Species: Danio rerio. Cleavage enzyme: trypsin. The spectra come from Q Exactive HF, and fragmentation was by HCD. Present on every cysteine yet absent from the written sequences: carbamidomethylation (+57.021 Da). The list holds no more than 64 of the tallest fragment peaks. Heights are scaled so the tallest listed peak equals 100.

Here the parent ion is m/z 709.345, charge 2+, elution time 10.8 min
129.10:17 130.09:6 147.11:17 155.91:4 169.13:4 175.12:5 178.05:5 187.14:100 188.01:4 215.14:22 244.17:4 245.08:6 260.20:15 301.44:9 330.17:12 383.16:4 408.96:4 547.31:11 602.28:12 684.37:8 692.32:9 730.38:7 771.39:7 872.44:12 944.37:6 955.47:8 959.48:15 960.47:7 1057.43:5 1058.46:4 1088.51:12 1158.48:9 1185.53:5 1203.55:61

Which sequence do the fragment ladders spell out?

Taking the precursor at m/z 709.345 with its charge of 2+, we get a neutral mass of 1416.675 Da.

In the y series, reading runs from the C-terminus and begins at water plus a proton (19.018):
y1 147.11: +128.09 = K
y2 260.20: +113.09 = L/I
y? 547.31: +287.11 = possibly T + W
y? 684.37: +137.06 = H
y? 771.39: +87.02 = S
y? 872.44: +101.05 = T
y? 959.48: +87.04 = S
y? 1088.51: +129.03 = E
y? 1203.55: +115.04 = D
From the last y ion up to MH+: 214.13 = possibly L/I + T

b ions: N-terminus first, starting mass one proton (1.007):
b2 215.14: +214.13 = possibly L/I + T
b3 330.17: +115.03 = D
b? 1158.48: +828.31 = a stretch of undetermined residues
Interval from the last b ion to the full peptide (MH+ less H2O): 241.19 = possibly K + L/I

Combined: [214.13 Da]DESTSH[287.11 Da]LK. These steps give only the mass of each gap. Read L as L or I.

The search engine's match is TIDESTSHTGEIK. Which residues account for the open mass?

TI weighs 214.132, for the gap of 214.13.
TGE weighs 287.112, for the gap of 287.11.
Its calculated mass is 1416.673 Da, and the precursor gives 1416.675.

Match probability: 99%
Labelled peaks: 187.14 (a2+), 1203.55 (y11+), 215.14 (b2+), 129.10 (y1-H2O+), 147.11 (y1+), 959.48 (y9+), 260.20 (y2+), 330.17 (b3+), 602.28 (y11++), 1088.51 (y10+), 872.44 (y8+), 547.31 (y5+), 1158.48 (b11+), 684.37 (y6+), 771.39 (y7+), 130.09 (y1-NH3+), 245.08 (internal-DE), 1185.53 (y11-H2O+)